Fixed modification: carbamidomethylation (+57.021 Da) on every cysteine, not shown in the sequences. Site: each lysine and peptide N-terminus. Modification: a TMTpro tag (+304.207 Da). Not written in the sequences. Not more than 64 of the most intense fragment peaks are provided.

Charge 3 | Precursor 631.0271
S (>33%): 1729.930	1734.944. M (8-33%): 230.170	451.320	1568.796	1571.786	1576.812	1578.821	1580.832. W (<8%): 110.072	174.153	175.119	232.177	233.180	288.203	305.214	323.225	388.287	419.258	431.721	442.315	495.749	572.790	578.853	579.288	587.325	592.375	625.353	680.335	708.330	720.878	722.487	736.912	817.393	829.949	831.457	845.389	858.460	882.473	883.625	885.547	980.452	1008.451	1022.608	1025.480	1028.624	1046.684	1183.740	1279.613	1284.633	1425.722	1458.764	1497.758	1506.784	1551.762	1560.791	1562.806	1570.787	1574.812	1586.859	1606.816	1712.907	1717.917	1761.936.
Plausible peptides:
#1 NCEHYKK, probability 90%
Modifications: only the fixed ones
Molecular formula: C65[13C]21H138N16[15N]6O22S
Mass error: -0.5 ppm
Intensity explained: 16%
Bonds covered: 6 of 6
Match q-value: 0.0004
Organism: Python bivittatus
Neutral mass: 1890.059 Da
Interpreted peaks:
- immonium H, 110.07
- tag ion, 305.21
- b1, 419.26
- y2 2+, 442.32
- y1, 451.32
- b2, 579.29
- y4 2+, 592.38
- prec-NH3 3+, 625.35
- a3, 680.34
- b3, 708.33
- b6 2+, 720.88
- y6 2+, 736.91
- a4, 817.39
- b4, 845.39
- y2, 883.63
- a5, 980.45
- b5, 1008.45
- y3, 1046.68
- y4, 1183.74

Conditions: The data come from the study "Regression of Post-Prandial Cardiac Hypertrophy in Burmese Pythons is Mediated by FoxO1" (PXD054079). Taxonomy: Python bivittatus. Recorded for this sample: material: heart ventricle tissue; mixed: pooled feeding timepoints (TMT multiplex). The peptides result from digestion with trypsin. Spectra from Q Exactive HF-X. Where isotope peaks gave a fragment's charge, it was converted to its singly charged m/z.